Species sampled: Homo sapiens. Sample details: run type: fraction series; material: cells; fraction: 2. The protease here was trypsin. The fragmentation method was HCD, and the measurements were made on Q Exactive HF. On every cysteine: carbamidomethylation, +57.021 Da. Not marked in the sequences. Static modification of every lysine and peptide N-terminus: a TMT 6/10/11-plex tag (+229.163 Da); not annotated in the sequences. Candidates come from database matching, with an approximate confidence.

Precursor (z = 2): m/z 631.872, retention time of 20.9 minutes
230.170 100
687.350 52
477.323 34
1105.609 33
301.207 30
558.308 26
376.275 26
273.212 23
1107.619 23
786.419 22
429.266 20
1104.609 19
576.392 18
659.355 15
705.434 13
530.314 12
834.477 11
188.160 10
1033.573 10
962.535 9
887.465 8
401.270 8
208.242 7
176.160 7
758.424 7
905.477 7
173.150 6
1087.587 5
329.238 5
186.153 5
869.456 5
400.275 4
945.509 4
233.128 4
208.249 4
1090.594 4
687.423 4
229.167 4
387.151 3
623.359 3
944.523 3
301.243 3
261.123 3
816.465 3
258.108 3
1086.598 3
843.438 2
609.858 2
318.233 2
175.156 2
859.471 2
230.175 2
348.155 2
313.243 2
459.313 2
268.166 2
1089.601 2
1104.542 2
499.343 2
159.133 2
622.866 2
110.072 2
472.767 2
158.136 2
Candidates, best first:
* AQEEVTK, 0.99
Modified residues: only the fixed ones
Calculated mass: 1261.7284 Da
Intensity explained: 71%
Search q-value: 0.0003
Protein: Structural maintenance of chromosomes protein 2 (SMC2, O95347)
Location: 871-877
Species: Homo sapiens
Residues the ladder does not order: none
Peak annotations:
| m/z | ion |
|---|---|
| 376.275 | y1 |
| 477.323 | y2 |
| 576.392 | y3 |
| 705.434 | y4 |
| 834.477 | y5 |
| 962.535 | y6 |
| 301.207 | b1 |
| 429.266 | b2 |
| 558.308 | b3 |
| 687.350 | b4 |
| 786.419 | b5 |
| 887.465 | b6 |
| 459.313 | y2-H2O |
| 687.423 | y4-H2O |
| 816.465 | y5-H2O |
| 944.523 | y6-H2O |
| 945.509 | y6-NH3 |
| 472.767 | y6-H2O++ |
| 869.456 | b6-H2O |
| 273.212 | a1 |
| 401.270 | a2 |
| 530.314 | a3 |
| 659.355 | a4 |
| 758.424 | a5 |
| 859.471 | a6 |
| 622.866 | precursor-H2O++ |
| 623.359 | precursor-NH3++ |
| 258.108 | QE internal |
| 387.151 | QEE internal |
| 230.170 | whole tag |